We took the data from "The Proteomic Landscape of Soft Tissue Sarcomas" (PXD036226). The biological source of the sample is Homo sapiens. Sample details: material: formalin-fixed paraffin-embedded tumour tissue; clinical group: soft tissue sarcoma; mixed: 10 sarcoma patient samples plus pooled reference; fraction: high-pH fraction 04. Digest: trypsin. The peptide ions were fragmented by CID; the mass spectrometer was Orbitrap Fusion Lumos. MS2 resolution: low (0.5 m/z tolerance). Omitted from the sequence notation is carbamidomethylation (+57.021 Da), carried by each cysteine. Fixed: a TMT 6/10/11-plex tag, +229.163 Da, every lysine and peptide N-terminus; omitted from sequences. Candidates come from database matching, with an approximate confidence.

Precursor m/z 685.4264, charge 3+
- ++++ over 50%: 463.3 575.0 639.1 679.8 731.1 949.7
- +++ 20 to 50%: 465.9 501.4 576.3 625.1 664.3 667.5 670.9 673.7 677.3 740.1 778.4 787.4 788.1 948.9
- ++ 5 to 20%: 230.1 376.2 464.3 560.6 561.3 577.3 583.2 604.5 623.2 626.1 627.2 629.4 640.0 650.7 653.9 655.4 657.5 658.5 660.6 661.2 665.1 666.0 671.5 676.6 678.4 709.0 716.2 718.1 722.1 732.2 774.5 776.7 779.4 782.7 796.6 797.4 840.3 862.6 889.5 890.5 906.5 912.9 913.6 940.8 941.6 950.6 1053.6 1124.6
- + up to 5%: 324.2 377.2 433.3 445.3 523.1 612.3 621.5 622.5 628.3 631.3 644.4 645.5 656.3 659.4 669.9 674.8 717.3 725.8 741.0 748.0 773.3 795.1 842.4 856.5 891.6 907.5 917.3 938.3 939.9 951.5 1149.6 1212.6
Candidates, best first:
1) TKVE(+14.02)AFQTTISK, 90%
PTMs: methylation on E4
Chemical formula: C85[13C]12H163N18[15N]3O26
Theoretical neutral mass: 2053.2392 Da
Share of listed intensity explained: 48%
Bond coverage: 10 of 11
Taxon: Homo sapiens
Precursor neutral mass: 2053.257 Da
Fragment ions:
y(1)	376.2
y(2)	463.3
y(3)	576.3
y(4)	677.3
y(5)	778.4
y(6)	906.5
y(7)	1053.6
y(8)	1124.6
y(11)++	862.6
b(3)	787.4
b(4)++	465.9
b(5)++	501.4
b(6)++	575.0
b(7)++	639.1
b(9)++	740.1
b(10)++	796.6
b(11)++	840.3
b(9)-H2O++	731.1
y(1) isotope	377.2
y(2) isotope	464.3
y(3) isotope	577.3
y(4) isotope	678.4
y(5) isotope	779.4
y(6) isotope	907.5